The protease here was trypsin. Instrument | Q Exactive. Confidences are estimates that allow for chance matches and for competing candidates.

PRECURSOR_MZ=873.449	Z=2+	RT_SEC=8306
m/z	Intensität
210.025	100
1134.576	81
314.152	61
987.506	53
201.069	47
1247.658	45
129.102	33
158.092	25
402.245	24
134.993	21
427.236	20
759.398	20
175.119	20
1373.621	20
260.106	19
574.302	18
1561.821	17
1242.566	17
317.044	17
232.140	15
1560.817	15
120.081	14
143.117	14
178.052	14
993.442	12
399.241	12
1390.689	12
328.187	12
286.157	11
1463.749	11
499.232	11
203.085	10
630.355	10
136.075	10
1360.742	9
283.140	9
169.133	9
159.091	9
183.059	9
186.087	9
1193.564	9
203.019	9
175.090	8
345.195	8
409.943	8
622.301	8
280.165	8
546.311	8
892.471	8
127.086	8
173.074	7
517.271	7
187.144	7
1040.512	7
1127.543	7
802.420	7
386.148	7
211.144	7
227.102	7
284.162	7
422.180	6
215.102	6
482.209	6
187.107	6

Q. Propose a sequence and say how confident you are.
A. NAPCILFIDEIDAVGR
Estimated confidence: confident

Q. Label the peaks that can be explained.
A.
imm(F) 120.081
a2 158.092
y1 175.119
b2 186.087
y2 232.140
b3 283.140
int PCI 314.152
b4 386.148
y4 402.245
int PCIL 427.236
b5-NH3 482.209
b5 499.232
y5 517.271
int PCILF 574.302
y6 630.355
y10 1134.576
y11 1247.658
y12 1360.742
y13 1463.749
y14 1560.817
y14 M+1 1561.821

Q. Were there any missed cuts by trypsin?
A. Zero missed sites.